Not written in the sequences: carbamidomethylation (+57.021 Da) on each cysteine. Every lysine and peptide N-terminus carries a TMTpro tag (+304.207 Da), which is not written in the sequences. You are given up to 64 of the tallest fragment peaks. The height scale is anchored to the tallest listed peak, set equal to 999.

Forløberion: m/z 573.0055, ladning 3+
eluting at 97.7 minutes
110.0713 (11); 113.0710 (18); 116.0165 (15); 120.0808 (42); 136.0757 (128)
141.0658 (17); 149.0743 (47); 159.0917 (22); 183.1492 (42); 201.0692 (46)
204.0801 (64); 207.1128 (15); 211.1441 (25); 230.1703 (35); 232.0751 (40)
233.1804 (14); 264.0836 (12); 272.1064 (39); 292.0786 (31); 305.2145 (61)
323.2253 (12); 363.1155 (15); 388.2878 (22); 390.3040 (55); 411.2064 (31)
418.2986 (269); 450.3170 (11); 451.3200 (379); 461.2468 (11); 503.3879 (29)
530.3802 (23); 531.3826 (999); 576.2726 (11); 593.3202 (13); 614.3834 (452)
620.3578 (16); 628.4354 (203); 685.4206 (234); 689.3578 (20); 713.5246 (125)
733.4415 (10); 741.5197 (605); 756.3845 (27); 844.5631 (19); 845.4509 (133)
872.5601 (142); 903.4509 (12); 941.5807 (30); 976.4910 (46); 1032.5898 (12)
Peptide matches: {"LLPIMCAYK": "99%"}
Formula: C67[13C]14H135N13[15N]4O18S2
Cleavages seen: 8 of 8
Source protein: Phosphatidylinositol transfer protein, membrane-associated 2 (Pitpnm2, A0A8I6AUE0)
Position in protein: 184-192
Observed mass: 1715.995 Da
Interpreted peaks:
y1 +K	451.3200
y2 +Y	614.3834
y3 +A	685.4206
y4 +C	845.4509
y5 +M	976.4910
b1 +L	418.2986
b2 +L	531.3826
b3 +P	628.4354
b4 +I	741.5197
b5 +M	872.5601
b6 +C	1032.5898
a1	390.3040
a2	503.3879
a4	713.5246
a5	844.5631
internal LP-CO	183.1492
internal CA-CO	204.0801
internal LP	211.1441
internal CA	232.0751
internal MC-CO	264.0836
internal MC	292.0786
internal MCA	363.1155
imm. Y	136.0757
intact tag	305.2145

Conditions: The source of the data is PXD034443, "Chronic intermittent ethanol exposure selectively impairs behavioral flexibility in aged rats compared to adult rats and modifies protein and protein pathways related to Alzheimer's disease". Species of origin: Rattus norvegicus. Protease: trypsin. Data were collected on Q Exactive HF.